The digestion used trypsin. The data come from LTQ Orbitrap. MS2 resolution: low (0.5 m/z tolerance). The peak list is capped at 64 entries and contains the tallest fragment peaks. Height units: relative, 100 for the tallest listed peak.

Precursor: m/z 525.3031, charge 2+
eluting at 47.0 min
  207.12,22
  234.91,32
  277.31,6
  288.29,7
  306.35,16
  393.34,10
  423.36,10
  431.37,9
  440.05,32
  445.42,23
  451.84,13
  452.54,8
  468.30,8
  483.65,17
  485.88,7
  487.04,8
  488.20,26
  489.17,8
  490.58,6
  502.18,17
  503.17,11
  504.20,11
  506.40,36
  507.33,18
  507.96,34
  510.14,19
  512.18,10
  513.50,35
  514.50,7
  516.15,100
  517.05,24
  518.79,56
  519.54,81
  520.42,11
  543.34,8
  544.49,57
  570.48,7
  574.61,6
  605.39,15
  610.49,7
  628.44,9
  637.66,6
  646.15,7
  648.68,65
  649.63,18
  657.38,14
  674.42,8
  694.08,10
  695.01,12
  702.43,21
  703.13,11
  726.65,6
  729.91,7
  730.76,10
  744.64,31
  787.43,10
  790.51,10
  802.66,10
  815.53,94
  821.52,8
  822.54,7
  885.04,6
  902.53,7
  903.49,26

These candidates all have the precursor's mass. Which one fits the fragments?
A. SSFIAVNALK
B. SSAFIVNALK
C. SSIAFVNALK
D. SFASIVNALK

The answer is D.

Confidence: high, 99%
Identified fragments: [(516.15, "precursor-H2O++"), (815.53, "y8"), (544.49, "y5"), (506.40, "b5"), (744.64, "y7"), (903.49, "b9"), (445.42, "y4"), (207.12, "a2"), (702.43, "b7-NH3"), (306.35, "b3"), (605.39, "b6"), (657.38, "y6"), (393.34, "b4"), (790.51, "b8"), (288.29, "b3-H2O"), (726.65, "y7-H2O")]